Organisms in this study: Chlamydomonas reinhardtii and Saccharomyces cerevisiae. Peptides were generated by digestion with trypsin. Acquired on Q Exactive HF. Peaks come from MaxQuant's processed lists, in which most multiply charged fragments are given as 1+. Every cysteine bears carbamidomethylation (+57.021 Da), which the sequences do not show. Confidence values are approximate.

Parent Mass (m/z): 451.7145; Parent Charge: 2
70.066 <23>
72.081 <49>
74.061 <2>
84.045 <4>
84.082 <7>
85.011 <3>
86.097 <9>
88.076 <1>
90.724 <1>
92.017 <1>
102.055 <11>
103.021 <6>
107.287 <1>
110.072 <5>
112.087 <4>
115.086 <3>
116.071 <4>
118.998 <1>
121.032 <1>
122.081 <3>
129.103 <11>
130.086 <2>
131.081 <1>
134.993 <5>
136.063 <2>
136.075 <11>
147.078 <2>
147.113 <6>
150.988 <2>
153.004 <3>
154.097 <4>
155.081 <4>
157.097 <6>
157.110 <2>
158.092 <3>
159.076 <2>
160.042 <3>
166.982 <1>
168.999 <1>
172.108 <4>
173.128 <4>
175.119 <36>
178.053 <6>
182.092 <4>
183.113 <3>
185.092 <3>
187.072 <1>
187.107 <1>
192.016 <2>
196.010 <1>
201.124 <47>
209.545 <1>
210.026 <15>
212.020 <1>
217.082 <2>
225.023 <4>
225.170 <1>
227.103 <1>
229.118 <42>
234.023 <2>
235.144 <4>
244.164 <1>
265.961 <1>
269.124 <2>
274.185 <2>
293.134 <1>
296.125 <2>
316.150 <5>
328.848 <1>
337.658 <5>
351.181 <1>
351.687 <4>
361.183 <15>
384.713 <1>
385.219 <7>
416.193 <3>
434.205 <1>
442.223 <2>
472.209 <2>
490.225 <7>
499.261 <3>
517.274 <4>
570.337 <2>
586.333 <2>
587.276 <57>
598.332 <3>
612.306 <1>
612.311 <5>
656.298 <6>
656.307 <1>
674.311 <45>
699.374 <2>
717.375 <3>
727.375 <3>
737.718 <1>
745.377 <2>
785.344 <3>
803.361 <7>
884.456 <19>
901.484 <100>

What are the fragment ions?
175.119 y1 +R
361.183 y3 +GE
490.225 y4 +E
587.276 y5 +P
674.311 y6 +S
337.658 y6^2+
803.361 y7 +E
229.118 b2 +VE
316.150 b3 +S
157.110 y1-18
158.092 y1-17
472.209 y4-18
656.298 y6-18
785.344 y7-18
201.124 a2
157.097 internal SP-28
159.076 internal EG-28
185.092 internal SP
187.072 internal EG
217.082 internal ES
227.103 internal PE
70.066 immonium P
72.081 immonium V
84.045 immonium E-18
102.055 immonium E
112.087 immonium R-17

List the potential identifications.
VESPEGER
Certainty: 99%
Alternatives: none

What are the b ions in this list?
b2 and b3.

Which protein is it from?
Plasma membrane ATPase 1 (PMA1, P05030, Saccharomyces cerevisiae), residues 462 to 469; number of other genes with the same peptide: 1.

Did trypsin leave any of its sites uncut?
Missed sites: 0.

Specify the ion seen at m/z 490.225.
mz=490.225; ion=y4; description=the last 4 residues (EGER), charge 1+